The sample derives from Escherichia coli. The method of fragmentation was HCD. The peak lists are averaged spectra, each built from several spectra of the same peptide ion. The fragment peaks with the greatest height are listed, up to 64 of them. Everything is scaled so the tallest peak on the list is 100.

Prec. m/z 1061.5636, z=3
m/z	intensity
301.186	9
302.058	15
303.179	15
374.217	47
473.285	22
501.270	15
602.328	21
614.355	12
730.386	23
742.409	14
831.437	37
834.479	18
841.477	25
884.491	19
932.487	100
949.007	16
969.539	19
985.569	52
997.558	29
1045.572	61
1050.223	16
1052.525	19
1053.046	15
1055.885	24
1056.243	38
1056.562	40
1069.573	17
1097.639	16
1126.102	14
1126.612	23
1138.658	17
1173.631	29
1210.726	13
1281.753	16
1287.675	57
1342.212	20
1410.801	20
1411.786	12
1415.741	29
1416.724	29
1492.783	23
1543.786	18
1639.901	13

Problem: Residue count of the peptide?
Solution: Number of residues: 28.

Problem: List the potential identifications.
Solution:
#1 AKTAELQVQKLAETQQQNQLTTQEVAQR (99%)

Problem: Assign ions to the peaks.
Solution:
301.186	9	b3
302.058	15	?
303.179	15	y2
374.217	47	y3
473.285	22	y4
501.270	15	b5
602.328	21	y5
614.355	12	b6
730.386	23	y6
742.409	14	b7
831.437	37	y7
834.479	18	?
841.477	25	b8
884.491	19	b16^2
932.487	100	y8
949.007	16	?
969.539	19	b9
985.569	52	?
997.558	29	?
1045.572	61	y9
1050.223	16	?
1052.525	19	?
1053.046	15	?
1055.885	24	prec-NH3^3
1056.243	38	?
1056.562	40	?
1069.573	17	b19^2
1097.639	16	b10
1126.102	14	b20^2
1126.612	23	b20^2+i
1138.658	17	?
1173.631	29	y10
1210.726	13	b11
1281.753	16	b12
1287.675	57	y11
1342.212	20	?
1410.801	20	b13
1411.786	12	b13+i
1415.741	29	y12
1416.724	29	y12+i
1492.783	23	?
1543.786	18	y13
1639.901	13	b15

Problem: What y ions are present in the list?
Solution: y2, y3, y4, y5, y6, y7, y8, y9, y10, y11, y12 and y13.

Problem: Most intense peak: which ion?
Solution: The peak at m/z 932.487 belongs to y8, i.e. the last 8 residues (TTQEVAQR), charge 1+.

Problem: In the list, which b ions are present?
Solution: b3, b5, b6, b7, b8, b9, b10, b11, b12, b13, b15, b16, b19 and b20.

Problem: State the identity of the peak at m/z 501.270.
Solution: The peak at m/z 501.270 comes from b5, that is, the first 5 residues (AKTAE), charge 1+.